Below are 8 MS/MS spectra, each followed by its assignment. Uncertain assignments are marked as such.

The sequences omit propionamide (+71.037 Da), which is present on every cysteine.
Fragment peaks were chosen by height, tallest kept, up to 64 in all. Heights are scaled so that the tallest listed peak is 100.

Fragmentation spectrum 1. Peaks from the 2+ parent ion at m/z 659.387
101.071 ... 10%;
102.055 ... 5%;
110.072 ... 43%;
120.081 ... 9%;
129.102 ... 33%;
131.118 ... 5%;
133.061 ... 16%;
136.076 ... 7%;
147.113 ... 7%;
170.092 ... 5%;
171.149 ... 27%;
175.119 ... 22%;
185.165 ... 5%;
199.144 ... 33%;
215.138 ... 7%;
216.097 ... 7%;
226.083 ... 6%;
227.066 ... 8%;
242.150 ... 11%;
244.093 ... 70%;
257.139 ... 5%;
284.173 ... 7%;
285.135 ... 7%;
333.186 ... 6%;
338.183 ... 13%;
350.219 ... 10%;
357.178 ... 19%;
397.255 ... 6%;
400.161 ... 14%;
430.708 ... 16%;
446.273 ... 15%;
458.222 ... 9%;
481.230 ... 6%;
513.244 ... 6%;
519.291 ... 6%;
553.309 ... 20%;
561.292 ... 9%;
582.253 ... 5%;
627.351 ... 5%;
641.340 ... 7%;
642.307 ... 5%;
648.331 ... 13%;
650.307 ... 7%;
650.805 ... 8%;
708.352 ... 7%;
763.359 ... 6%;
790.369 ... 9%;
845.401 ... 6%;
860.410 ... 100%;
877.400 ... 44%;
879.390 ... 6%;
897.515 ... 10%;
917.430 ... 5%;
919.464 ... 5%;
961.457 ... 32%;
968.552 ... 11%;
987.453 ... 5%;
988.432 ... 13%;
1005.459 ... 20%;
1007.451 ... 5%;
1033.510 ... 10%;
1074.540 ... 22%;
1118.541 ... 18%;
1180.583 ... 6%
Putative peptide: VLHASLQSVVHK
Est. probability: 90%
Backbone bonds with an ion: 5 of 11
Observed mass: 1316.759 Da
Fragment matches:
m/z 101.07: Imm-Q
m/z 110.07: Imm-H
m/z 129.10: y1-H2O
m/z 147.11: y1
m/z 185.17: a2
m/z 284.17: y2
m/z 350.22: b3
m/z 553.31: y10++
m/z 897.52: y8
m/z 968.55: y9

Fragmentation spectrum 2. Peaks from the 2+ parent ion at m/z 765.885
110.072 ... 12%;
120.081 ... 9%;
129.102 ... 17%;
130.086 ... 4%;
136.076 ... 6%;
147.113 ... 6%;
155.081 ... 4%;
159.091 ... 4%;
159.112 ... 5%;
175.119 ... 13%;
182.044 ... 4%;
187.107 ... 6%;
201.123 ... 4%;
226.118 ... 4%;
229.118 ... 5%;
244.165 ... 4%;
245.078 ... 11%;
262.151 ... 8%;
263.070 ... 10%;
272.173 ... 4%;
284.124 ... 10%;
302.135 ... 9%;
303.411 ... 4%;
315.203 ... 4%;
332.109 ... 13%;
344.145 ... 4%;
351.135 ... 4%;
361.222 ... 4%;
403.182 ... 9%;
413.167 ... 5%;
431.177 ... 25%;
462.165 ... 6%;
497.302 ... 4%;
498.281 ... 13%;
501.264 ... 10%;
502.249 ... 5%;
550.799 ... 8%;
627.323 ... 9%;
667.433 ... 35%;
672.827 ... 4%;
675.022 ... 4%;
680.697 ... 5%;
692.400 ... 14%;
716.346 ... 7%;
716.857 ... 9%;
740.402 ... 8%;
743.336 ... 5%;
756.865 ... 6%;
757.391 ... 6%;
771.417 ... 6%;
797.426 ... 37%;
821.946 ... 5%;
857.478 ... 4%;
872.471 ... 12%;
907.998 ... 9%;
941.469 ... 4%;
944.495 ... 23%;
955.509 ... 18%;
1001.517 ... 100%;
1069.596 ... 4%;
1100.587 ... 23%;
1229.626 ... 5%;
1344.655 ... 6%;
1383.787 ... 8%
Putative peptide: VSDEVGFGLEHVSR
Est. probability: 99%
Backbone bonds with an ion: 13 of 13
Observed mass: 1529.755 Da
Fragment matches:
m/z 110.07: Imm-H
m/z 120.08: Imm-F
m/z 159.11: a2
m/z 175.12: y1
m/z 187.11: b2
m/z 201.12: EV-CO internal
m/z 229.12: EV internal
m/z 245.08: DE internal
m/z 262.15: y2
m/z 284.12: b3-H2O
m/z 302.14: b3
m/z 332.11: SDE internal
m/z 344.15: DEV internal
m/z 361.22: y3
m/z 403.18: a4
m/z 413.17: b4-H2O
m/z 431.18: b4
m/z 498.28: y4
m/z 501.26: y9++
m/z 550.80: y10++
m/z 627.32: y5
m/z 672.83: y12++
m/z 716.35: y13++
m/z 740.40: y6
m/z 797.43: y7
m/z 944.50: y8
m/z 1001.52: y9
m/z 1100.59: y10
m/z 1229.63: y11
m/z 1344.66: y12

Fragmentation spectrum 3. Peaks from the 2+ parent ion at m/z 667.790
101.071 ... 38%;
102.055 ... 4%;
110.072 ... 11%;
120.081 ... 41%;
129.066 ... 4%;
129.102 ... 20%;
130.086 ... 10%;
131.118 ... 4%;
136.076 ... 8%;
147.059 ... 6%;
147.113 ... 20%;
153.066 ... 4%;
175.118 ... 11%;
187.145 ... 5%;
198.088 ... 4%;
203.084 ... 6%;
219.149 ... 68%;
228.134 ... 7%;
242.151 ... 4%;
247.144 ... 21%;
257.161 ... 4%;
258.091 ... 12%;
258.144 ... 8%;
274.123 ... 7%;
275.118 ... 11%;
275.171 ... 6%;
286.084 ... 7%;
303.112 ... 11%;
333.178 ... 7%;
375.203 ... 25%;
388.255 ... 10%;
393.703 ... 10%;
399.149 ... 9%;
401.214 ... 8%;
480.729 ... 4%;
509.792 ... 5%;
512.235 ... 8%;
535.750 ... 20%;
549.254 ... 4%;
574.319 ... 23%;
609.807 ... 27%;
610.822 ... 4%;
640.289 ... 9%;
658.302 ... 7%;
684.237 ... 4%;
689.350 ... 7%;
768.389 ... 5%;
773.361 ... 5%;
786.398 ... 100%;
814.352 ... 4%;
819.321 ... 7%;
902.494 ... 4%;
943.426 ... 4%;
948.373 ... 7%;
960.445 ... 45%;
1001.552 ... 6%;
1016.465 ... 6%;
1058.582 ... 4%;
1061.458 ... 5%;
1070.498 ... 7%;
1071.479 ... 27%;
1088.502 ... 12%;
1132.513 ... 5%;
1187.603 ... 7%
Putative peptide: MAALECEDPER
Est. probability: 90%
Backbone bonds with an ion: 6 of 10
Observed mass: 1333.565 Da
Fragment matches:
m/z 102.06: Imm-E
m/z 175.12: y1
m/z 203.08: b2
m/z 274.12: b3
m/z 401.21: y3
m/z 819.32: y6
m/z 948.37: y7
m/z 1061.46: y8
m/z 1132.51: y9

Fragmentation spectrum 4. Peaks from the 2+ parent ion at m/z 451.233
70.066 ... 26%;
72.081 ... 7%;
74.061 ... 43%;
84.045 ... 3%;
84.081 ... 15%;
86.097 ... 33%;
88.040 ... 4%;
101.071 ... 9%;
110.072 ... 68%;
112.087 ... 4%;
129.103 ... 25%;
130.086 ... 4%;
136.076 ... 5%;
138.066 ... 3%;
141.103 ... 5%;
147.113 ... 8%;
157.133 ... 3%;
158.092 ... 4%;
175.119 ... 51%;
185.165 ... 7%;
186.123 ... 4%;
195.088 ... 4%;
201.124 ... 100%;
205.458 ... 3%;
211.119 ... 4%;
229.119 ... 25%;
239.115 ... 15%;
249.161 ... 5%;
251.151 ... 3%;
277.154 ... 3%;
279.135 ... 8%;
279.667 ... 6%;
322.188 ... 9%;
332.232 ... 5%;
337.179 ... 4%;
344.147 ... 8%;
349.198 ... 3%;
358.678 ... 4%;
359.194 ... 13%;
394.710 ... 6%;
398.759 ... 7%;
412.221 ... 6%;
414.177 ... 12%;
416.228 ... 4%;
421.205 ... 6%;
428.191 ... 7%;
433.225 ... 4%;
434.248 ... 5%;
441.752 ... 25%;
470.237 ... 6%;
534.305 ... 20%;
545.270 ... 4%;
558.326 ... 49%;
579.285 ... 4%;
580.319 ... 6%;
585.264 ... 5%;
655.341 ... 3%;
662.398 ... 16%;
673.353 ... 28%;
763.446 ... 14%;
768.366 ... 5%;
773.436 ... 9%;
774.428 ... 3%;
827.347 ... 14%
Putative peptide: DIDPEGKK
Est. probability: 90%
Backbone bonds with an ion: 4 of 7
Observed mass: 900.451 Da
Fragment matches:
m/z 70.07: Imm-P
m/z 84.05: Imm-E-H2O
m/z 84.08: Imm-K-NH3
m/z 86.10: Imm-L/I
m/z 88.04: a1
m/z 129.10: y1-H2O
m/z 130.09: y1-NH3
m/z 147.11: y1
m/z 201.12: a2
m/z 229.12: b2
m/z 279.67: y5++
m/z 332.23: y3
m/z 337.18: y6++
m/z 344.15: b3
m/z 412.22: PEGK internal
m/z 558.33: y5
m/z 655.34: y6-H2O
m/z 673.35: y6

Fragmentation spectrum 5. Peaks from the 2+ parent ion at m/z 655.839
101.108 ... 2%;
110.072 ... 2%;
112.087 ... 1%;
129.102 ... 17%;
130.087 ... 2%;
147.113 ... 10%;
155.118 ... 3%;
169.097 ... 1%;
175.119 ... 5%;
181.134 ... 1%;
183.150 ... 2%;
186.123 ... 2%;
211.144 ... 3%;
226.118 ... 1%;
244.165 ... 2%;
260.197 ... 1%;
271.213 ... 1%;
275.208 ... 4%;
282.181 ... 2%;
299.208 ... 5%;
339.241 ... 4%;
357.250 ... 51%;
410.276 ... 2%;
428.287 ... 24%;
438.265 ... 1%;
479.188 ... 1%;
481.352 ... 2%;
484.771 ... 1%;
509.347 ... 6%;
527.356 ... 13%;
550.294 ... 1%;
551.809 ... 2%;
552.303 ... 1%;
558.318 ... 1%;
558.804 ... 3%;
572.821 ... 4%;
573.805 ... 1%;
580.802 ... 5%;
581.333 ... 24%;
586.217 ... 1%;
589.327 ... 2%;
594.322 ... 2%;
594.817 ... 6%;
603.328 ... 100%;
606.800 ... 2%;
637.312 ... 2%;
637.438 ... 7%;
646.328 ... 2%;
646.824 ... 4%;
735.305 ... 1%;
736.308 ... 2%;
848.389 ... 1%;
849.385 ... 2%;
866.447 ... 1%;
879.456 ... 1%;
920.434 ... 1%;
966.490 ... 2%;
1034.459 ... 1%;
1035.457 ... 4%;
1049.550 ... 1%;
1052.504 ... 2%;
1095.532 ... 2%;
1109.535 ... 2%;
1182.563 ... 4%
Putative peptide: KSESSNTTSLTR
Est. probability: 90%
Backbone bonds with an ion: 5 of 11
Observed mass: 1309.663 Da
Fragment matches:
m/z 101.11: a1
m/z 112.09: Imm-R-NH3
m/z 175.12: y1
m/z 646.82: parent-H2O++
m/z 879.46: y8
m/z 966.49: y9
m/z 1095.53: y10
m/z 1182.56: y11

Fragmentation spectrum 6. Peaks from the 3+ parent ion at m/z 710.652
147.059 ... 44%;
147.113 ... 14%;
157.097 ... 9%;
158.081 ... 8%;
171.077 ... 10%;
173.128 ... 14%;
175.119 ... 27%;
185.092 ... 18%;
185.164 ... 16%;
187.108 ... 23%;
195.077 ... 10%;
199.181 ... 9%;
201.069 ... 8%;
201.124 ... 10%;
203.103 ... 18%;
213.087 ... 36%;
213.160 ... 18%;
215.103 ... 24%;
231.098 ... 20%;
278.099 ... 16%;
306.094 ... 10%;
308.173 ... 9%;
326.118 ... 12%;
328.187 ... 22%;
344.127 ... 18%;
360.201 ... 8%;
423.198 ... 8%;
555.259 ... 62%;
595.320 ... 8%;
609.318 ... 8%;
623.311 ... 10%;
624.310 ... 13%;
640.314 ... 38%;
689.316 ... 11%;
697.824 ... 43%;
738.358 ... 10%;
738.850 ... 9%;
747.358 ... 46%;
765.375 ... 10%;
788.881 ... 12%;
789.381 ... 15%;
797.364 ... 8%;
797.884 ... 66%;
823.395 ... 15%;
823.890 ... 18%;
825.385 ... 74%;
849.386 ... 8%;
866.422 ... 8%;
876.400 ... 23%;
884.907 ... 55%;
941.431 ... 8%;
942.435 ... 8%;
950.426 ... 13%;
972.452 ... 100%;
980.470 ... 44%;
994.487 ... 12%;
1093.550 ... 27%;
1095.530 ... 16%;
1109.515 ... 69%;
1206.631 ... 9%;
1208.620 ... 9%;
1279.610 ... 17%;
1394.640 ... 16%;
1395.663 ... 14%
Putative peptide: ETMCTVDGLHFNSTYNAR
Est. probability: 99%
Backbone bonds with an ion: 12 of 17
Observed mass: 2128.934 Da
Fragment matches:
m/z 173.13: TV-CO internal
m/z 175.12: y1
m/z 187.11: VD-CO internal
m/z 201.12: TV internal
m/z 203.10: a2
m/z 213.09: b2-H2O
m/z 215.10: VD internal
m/z 231.10: b2
m/z 278.10: MC-CO internal
m/z 306.09: MC internal
m/z 308.17: GLH internal
m/z 344.13: b3-H2O
m/z 360.20: y3
m/z 423.20: DGLH internal
m/z 555.26: y9++
m/z 624.31: y5
m/z 640.31: y11++
m/z 689.32: y12-NH3++
m/z 697.82: y12++
m/z 738.36: y13-H2O++
m/z 738.85: y13-NH3++
m/z 747.36: y13++
m/z 788.88: y14-H2O++
m/z 789.38: y14-H2O++ iso1
m/z 797.88: y14++
m/z 825.39: y7
m/z 876.40: y15-NH3++
m/z 884.91: y15++
m/z 941.43: y16-H2O++
m/z 950.43: y16++
m/z 972.45: y8
m/z 1109.52: y9
m/z 1279.61: y11
m/z 1394.64: y12

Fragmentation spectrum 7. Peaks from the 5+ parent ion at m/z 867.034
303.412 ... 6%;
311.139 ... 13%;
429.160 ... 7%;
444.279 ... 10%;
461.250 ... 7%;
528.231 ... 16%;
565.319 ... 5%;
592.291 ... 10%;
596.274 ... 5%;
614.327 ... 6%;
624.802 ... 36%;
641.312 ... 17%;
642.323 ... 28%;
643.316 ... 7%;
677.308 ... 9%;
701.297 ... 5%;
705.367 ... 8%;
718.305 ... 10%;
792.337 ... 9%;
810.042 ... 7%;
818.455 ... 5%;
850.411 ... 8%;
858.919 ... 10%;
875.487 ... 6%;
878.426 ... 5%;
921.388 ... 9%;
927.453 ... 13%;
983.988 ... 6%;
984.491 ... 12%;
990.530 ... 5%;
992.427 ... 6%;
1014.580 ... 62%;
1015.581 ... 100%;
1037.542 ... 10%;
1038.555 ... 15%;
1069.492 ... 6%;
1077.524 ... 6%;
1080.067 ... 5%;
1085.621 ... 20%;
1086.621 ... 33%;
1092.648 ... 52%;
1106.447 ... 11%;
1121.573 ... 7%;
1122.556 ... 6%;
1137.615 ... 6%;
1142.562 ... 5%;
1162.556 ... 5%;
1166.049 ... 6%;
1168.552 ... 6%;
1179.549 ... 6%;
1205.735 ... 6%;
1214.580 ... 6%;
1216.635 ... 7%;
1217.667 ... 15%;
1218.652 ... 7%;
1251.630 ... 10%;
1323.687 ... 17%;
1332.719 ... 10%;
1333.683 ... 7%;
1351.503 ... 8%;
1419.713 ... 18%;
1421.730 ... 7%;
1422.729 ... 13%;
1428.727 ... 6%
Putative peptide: ISMVNNIIHNNEGYGVVLVKPTIFSDLQENAEDGTEENK
Est. probability: 60%
Observed mass: 4330.134 Da
Fragment matches:
m/z 641.31: b6-H2O
m/z 677.31: y6
m/z 792.34: y7
m/z 878.43: b16++
m/z 921.39: y8
m/z 984.49: b18++
m/z 992.43: y9
m/z 1106.45: y10
m/z 1137.62: b21-H2O++
m/z 1419.71: b26-NH3++

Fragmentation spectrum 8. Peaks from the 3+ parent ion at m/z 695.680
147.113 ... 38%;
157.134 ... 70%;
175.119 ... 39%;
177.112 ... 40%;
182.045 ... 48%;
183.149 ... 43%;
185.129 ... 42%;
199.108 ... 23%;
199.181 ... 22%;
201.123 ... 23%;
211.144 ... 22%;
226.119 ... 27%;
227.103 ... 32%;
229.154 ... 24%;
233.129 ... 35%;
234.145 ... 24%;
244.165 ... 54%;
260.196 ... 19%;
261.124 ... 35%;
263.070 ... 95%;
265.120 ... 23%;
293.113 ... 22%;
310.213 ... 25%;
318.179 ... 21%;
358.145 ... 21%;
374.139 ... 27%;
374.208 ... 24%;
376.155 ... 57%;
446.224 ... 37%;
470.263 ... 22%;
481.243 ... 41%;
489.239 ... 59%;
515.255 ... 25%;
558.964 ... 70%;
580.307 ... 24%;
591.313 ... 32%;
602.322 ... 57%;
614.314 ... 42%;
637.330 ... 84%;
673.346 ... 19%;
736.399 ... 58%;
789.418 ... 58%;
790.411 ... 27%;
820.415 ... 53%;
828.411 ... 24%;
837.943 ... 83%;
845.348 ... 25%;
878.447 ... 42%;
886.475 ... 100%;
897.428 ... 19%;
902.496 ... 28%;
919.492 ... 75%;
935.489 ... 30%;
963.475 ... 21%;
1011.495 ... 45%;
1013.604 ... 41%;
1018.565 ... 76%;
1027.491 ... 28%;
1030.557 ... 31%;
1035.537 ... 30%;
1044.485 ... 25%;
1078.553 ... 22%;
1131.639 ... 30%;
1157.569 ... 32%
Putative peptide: DM(ox)IILPEM(ox)VGSMVGVYNGK
Est. probability: 70%
Other candidates: DM(ox)IILPEMVGSM(ox)VGVYNGK, probability 25%
The peaks do not settle the modification site.
Observed mass: 2084.018 Da
Fragment matches for the leading candidate:
m/z 147.11: y1
m/z 263.07: b2
m/z 318.18: y3
m/z 358.15: b3-H2O
m/z 374.14: PEM(ox) internal
m/z 376.16: b3
m/z 481.24: y4
m/z 489.24: b4
m/z 580.31: y5
m/z 602.32: b5
m/z 637.33: y6
m/z 736.40: y7
m/z 828.41: b7
m/z 1011.50: y10

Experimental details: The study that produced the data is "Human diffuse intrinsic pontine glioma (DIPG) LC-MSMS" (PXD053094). Sampled organism(s): Homo sapiens. The sample: material: anti-Flag immunoprecipitate from whole-cell lysate; extract: Flag affinity pull-down, SDS-PAGE gel bands. The protease used was trypsin. How were the spectra acquired? On Q Exactive HF, using HCD.